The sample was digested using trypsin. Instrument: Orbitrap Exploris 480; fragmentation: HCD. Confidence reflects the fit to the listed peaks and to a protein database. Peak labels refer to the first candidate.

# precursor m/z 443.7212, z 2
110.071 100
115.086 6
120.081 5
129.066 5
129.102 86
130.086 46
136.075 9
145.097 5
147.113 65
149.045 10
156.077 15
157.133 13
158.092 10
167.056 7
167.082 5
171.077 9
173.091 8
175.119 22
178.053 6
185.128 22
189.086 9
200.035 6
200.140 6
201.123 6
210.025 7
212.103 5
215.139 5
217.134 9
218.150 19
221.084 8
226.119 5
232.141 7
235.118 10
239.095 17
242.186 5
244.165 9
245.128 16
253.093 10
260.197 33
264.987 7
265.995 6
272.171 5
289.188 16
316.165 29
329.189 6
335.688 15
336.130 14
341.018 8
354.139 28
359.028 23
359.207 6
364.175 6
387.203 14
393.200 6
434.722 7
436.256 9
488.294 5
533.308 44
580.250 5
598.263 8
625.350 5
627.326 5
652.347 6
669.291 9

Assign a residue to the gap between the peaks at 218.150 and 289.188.
That is a gap of 71.038, so it matches alanine (A) (residue mass 71.037).

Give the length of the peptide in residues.
It has 8 residues.

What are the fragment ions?
147.113 -> y1, 218.150 -> y2, 289.188 -> y3, 436.256 -> y4, 533.308 -> y5, 335.688 -> y6++, 393.200 -> y7++, 354.139 -> b3, 598.263 -> b5, 669.291 -> b6, 129.102 -> y1-H2O, 130.086 -> y1-NH3, 200.140 -> y2-H2O, 201.123 -> y2-NH3, 336.130 -> b3-H2O, 580.250 -> b5-H2O, 189.086 -> a2, 434.722 -> p-H2O++, 217.134 -> PF-CO internal, 235.118 -> HP internal, 245.128 -> PF internal, 253.093 -> DH internal, 316.165 -> PFA internal, 387.203 -> PFAA internal, 110.071 -> immonium H, 120.081 -> immonium F

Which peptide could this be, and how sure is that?
1. TDHPFAAK	0.90

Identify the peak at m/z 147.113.
The m/z 147.113 peak is y1, meaning the last residue (K), charge 1+.

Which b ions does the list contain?
b3, b5 and b6.

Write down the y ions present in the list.
y1, y2, y3, y4, y5, y6 and y7.

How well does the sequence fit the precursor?
Since the calculated m/z is 443.7245, the error works out to -7.5 ppm.